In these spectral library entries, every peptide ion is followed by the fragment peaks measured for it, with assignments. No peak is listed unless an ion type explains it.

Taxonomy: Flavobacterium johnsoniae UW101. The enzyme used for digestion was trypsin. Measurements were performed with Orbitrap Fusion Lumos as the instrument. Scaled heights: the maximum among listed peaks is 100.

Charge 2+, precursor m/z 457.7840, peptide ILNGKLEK
  129.101 (23) y1-H2O+
  130.085 (7) y1-NH3+
  147.112 (12) y1+
  199.179 (73) a2+
  227.174 (24) b2+
  300.164 (11) int NGK
  389.238 (15) y3+
  401.243 (13) y7++
  413.249 (22) int LNGK
  574.353 (23) y5+
  671.370 (17) y6-NH3+
  688.395 (100) y6+
  784.451 (8) y7-NH3+
  801.479 (48) y7+
Estimated probability: 99%